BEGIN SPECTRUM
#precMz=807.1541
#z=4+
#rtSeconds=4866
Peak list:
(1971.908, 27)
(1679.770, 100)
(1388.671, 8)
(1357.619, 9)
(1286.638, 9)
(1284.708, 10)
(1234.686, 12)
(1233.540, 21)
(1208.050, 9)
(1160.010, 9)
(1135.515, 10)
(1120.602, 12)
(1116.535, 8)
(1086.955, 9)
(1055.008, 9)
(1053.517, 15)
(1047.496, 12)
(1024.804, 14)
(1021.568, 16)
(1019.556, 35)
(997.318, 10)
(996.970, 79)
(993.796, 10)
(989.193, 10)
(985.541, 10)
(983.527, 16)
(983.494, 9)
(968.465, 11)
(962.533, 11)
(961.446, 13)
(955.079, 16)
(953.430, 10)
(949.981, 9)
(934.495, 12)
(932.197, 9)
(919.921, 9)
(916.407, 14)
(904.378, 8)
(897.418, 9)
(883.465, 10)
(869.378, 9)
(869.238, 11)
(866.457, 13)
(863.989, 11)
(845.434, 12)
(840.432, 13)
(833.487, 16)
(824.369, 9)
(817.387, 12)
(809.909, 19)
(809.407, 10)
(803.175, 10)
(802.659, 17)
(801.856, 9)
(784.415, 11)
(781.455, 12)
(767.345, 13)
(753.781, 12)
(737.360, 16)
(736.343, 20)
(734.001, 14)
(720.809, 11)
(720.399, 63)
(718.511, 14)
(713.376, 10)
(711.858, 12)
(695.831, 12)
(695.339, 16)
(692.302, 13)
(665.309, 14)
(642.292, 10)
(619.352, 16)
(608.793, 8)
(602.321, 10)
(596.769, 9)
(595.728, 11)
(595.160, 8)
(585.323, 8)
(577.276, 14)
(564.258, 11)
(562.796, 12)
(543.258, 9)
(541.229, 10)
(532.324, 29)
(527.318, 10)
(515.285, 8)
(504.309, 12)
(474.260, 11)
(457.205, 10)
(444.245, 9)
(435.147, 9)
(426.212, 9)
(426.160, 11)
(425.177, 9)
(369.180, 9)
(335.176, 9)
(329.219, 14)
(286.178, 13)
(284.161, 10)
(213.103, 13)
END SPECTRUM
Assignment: ATAKDWDDLHDNTPVIEAITGEITSPLFR, 0.90
Share of listed intensity explained: 32% | Source protein: DUF4302 domain-containing protein (SAMN05444388_11094, A0A1M5SQK9) | Position in protein: 169-197 | Organism: Flavobacterium johnsoniae | Precursor neutral mass: 3224.587 Da | Residues the ladder does not order: A1-H10, D11-V15, I16-E17, P26-R29
Peak annotations: 532.324 y(4), 619.352 y(5), 720.399 y(6), 833.487 y(7), 962.533 y(8), 1019.556 y(9), 1120.602 y(10), 577.276 b(10)²⁺, 1679.770 b(15), 961.446 b(17)²⁺, 996.970 b(18)²⁺, 1053.517 b(19)²⁺, 602.321 y(5)-NH3, 1135.515 b(10)-H2O, 802.659 prec-H2O⁴⁺, 286.178 int. AIT

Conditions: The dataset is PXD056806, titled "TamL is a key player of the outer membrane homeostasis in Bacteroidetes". Organism(s): Flavobacterium johnsoniae. Sample conditions: medium: CYE medium. Protease: trypsin. The instrument was timsTOF Pro.